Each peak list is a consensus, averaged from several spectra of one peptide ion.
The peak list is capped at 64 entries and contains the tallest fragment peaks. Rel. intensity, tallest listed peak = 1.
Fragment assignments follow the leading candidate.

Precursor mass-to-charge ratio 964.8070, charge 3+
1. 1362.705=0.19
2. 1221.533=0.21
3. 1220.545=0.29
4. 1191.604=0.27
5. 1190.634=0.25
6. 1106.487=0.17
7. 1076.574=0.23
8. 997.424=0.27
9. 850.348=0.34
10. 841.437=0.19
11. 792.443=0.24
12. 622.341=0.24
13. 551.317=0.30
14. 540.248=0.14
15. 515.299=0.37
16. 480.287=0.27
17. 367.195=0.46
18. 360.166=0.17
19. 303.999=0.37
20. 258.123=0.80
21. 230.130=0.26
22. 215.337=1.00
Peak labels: [(230.13, "a2"), (258.12, "b2"), (360.17, "b6++"), (367.20, "y3"), (480.29, "y4"), (551.32, "y5"), (622.34, "y6"), (792.44, "y8"), (1076.57, "y11"), (1106.49, "b10"), (1190.63, "y12"), (1220.55, "b11"), (1221.53, "b11 isotope"), (1362.71, "y14")]
Candidate: AWIPHNDGTNNFYTANLGNGIAAIGYK (fairly high, 90%)
PTMs: none | Protein: Membrane protein insertase YidC (yidC, P25714) | Position in protein: 263-289 | Taxon: Escherichia coli | Order not fixed by the main ion series: A1-W2, I3-N6, D7-N10, F12-Y13, T14-A15, L17-N19, G20-I21, G25-K27

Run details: The sample derives from Escherichia coli. Fragmentation type: HCD.